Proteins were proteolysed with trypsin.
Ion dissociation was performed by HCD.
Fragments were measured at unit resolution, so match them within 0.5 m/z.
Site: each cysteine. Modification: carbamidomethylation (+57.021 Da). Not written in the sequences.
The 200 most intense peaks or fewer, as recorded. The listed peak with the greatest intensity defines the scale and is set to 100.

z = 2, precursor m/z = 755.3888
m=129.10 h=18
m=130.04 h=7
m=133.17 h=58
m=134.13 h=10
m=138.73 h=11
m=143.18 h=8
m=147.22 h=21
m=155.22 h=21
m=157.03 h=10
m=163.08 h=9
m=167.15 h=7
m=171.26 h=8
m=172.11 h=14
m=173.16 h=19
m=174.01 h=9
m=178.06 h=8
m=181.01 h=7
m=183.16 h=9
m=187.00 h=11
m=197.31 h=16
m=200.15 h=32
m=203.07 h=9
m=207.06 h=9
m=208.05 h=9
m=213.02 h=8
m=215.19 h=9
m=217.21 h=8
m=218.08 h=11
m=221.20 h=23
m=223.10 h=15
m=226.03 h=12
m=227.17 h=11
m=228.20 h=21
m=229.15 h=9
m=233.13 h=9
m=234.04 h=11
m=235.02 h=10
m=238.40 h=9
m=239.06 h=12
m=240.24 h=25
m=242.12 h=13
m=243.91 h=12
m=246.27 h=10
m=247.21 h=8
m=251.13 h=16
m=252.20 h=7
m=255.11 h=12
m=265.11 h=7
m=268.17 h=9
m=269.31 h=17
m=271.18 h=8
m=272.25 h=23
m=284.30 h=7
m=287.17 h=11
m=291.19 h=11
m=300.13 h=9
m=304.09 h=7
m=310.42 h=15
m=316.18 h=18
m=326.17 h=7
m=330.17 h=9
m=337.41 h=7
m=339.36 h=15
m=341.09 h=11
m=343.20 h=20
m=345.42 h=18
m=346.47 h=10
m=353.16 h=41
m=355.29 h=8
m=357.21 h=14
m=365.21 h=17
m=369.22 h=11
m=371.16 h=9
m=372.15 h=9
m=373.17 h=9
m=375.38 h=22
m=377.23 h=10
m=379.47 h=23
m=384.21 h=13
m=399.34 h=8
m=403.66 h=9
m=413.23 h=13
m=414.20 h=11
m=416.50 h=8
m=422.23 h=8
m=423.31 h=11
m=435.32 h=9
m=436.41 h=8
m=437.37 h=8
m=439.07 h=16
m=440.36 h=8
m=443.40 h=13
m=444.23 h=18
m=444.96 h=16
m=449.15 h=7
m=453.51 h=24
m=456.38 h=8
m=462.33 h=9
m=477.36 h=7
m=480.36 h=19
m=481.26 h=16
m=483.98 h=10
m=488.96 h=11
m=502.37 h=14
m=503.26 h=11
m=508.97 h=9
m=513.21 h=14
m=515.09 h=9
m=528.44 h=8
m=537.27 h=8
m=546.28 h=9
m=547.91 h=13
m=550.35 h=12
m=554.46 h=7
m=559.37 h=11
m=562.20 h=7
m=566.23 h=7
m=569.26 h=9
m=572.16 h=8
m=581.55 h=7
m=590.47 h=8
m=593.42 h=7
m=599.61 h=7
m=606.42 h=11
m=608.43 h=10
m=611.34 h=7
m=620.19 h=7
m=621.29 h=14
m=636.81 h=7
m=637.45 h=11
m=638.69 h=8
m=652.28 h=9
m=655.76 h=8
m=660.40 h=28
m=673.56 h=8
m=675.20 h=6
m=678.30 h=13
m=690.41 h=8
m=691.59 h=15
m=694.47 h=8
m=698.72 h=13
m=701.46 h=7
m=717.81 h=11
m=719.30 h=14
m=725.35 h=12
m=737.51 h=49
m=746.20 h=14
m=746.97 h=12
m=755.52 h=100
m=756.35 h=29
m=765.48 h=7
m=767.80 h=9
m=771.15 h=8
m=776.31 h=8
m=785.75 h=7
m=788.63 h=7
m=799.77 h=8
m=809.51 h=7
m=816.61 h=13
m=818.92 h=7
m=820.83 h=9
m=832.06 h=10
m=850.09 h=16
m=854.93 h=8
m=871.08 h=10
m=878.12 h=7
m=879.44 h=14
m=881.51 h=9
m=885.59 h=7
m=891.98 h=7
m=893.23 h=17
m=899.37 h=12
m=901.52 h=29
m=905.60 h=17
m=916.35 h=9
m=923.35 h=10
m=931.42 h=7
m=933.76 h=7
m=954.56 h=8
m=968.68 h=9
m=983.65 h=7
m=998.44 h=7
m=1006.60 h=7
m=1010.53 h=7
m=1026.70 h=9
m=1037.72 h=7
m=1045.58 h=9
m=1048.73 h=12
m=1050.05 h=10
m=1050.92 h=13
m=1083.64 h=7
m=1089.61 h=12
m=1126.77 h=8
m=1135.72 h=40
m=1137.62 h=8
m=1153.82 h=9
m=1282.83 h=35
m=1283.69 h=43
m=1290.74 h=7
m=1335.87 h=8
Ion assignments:
ion	m/z
y2 +PR	272.25
y3 +A	343.20
y4 +T	444.23
y5 +D	559.37
y6 +T	660.40
y8 +QL	901.52
y9 +F	1048.73
y10 +S	1135.72
y11 +F	1282.83
b2 +NL	228.20
b3 +F	375.38
b4 +S	462.33
b6 +FQ	737.51
b12	1335.87
b3-H2O	357.21
a2	200.15
Ranking:
1. NLFSFQLTDTAPR 0.99
PTMs: none
Elemental formula: C68H104N18O21
Mass error: +0.5 ppm
Explained intensity: 15%
Bond coverage: 11 of 12
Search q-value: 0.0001
Protein's organism: Deinococcus radiodurans
Stretches of unproven order: N1-L2